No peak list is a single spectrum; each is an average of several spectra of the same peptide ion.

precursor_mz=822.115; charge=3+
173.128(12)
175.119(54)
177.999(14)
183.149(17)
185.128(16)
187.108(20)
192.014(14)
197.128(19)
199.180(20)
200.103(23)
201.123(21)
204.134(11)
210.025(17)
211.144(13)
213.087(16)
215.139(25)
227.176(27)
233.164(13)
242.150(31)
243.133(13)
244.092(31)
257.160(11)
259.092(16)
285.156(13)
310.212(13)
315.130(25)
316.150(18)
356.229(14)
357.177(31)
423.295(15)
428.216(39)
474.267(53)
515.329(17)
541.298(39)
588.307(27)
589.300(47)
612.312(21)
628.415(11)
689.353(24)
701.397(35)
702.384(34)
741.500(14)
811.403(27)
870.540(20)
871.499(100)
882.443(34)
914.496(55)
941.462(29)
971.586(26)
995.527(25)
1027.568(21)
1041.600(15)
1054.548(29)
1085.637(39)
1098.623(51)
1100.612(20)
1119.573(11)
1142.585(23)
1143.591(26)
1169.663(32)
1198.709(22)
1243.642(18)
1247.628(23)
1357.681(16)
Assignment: LPASVELDDLLQ(+0.98)AGGIGLLNAVER
How sure: 90%
Mods: deamidation on Q12
Chemical formula: C108H182N28O37
Calculated monoisotopic mass: 2463.3221 Da
Intensity explained: 31%
Source protein: RNA polymerase sigma factor FliA (fliA, P0AEM6)
Location: 35-58
Order not shown by the fragments: L1-P2, A3-Q12, G15-I16, G17-L18, A21-E23
Explained peaks: 871.499 y_8, 175.119 y_1, 474.267 y_4, 1098.623 y_11, 541.298 y_11-NH3++, 701.397 y_6, 1169.663 y_12, 588.307 y_5, 315.130 int Q(+0.98)AGG, 316.150 int SVE, 183.149 a_2, 1041.600 y_10, 211.144 b_2, 285.156 int NAV

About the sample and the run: The sample was prepared from Escherichia coli. Fragmentation by HCD.